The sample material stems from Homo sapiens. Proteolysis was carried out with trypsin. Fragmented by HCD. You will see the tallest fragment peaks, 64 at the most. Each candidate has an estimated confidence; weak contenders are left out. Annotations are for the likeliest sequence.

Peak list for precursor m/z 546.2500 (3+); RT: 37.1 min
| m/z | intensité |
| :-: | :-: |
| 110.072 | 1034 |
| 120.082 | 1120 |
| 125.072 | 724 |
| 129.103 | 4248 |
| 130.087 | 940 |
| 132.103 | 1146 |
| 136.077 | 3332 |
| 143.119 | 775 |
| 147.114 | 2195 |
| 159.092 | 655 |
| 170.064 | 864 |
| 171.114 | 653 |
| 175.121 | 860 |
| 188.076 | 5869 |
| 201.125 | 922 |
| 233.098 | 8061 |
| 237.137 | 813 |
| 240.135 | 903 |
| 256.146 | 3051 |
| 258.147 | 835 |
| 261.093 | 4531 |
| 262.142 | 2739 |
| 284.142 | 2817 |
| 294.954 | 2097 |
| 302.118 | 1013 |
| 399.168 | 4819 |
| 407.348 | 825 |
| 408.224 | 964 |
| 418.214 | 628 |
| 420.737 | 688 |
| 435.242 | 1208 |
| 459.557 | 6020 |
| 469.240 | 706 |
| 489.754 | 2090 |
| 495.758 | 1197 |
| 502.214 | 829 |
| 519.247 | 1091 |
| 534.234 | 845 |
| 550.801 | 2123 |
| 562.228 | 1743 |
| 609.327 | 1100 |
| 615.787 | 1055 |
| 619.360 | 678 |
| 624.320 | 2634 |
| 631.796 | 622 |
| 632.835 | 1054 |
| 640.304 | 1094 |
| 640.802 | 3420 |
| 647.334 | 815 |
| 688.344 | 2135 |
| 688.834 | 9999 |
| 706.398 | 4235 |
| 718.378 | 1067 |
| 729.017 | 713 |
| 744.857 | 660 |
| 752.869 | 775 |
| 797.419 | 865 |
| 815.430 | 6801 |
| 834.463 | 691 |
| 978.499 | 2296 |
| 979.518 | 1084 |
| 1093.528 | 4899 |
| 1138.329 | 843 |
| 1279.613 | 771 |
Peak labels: 147.114 y1, 262.142 y2, 519.247 y4, 647.334 y5, 718.378 y6, 815.430 y7, 408.224 y7(2+), 978.499 y8, 489.754 y8(2+), 1093.528 y9, 1279.613 y10, 640.304 y10(2+), 688.834 y11(2+), 459.557 y11(3+), 261.093 b2, 129.103 y1-18, 130.087 y1-17, 502.214 y4-17, 797.419 y7-18, 631.796 y10-17(2+), 233.098 a2, 256.146 PW-28 internal, 284.142 PW internal, 302.118 WD internal, 399.168 PWD internal, 136.077 Imm-Y, 159.092 Imm-W
Peptide: MEPWDYPAKQEDK
Confidence: 90%
Mods: none | Calculated mass: 1635.7239 Da | Precursor neutral mass: 1635.728 Da | Residues whose order the peaks leave open: M1-E2, Q10-E11